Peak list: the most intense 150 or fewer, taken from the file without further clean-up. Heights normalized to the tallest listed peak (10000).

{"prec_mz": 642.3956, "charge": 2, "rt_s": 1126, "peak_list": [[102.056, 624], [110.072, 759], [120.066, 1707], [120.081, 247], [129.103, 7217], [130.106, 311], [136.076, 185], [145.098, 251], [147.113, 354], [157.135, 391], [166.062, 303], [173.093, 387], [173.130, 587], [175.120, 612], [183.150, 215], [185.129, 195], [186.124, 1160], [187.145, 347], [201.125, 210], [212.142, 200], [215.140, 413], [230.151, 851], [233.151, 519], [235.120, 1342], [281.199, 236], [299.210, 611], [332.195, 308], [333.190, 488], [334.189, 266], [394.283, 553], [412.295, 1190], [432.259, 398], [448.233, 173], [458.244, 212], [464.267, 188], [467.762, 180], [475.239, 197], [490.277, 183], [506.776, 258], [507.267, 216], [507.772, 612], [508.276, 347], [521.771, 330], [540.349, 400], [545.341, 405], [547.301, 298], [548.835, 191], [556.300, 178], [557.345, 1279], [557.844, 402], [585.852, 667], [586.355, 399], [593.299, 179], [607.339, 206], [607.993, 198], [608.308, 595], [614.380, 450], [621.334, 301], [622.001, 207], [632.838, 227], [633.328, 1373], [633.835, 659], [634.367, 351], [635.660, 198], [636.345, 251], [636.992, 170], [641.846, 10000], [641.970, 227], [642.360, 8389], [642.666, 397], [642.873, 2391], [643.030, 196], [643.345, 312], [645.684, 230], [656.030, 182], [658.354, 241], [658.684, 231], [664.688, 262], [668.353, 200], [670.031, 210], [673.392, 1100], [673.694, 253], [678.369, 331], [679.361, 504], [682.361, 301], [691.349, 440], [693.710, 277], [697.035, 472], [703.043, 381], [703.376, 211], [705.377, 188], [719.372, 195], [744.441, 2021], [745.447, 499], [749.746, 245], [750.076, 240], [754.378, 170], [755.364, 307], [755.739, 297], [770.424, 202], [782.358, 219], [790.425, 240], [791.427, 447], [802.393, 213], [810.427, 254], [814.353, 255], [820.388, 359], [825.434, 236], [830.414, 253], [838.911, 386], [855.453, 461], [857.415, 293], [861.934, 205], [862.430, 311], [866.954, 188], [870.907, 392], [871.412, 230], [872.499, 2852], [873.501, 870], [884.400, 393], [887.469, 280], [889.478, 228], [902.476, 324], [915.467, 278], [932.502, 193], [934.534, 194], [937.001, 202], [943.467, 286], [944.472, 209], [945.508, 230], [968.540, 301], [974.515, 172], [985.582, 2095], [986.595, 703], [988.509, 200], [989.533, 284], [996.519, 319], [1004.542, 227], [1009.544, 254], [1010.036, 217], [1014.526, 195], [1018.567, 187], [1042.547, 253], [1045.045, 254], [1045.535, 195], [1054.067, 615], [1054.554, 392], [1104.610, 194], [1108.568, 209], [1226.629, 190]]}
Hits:
1) LGKLQAQLVTGR (99%)
PTMs: none
Chemical formula: C56H102N18O16
Mass error: +3.5 ppm
Neutral mass: 1282.777 Da
Order not fixed by the main ion series: A6-Q7, T10-G11
Labelled peaks:
ion	m/z
y8	872.499
y9	985.582
y7	744.441
y10++	557.345
b4	412.295
y8 13C	873.501
y9 13C	986.595
y11++	585.852
y1	175.120
b3	299.210
b4-H2O	394.283
y7 13C	745.447
y3	333.190
y5	545.341
y10++ 13C	557.844
b5	540.349
y11++ 13C	586.355
y4	432.259
b3-H2O	281.199
y10-NH3++	548.835

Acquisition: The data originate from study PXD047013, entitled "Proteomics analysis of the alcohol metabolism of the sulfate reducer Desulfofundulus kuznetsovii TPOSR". The sample was prepared from Desulfofundulus sp. TPOSR. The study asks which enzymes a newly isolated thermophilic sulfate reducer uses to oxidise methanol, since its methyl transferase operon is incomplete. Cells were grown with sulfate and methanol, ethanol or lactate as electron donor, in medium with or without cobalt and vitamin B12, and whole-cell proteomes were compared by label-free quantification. Sample conditions: strain: TPOSR (DSM 110707); genome: GCF_011393055.1; material: cells; treatment: lactate (20 mM) as electron donor; time: mid-exponential phase. Digestion protease: trypsin. The instrument in this experiment was Orbitrap Exploris 480; ions were fragmented by HCD.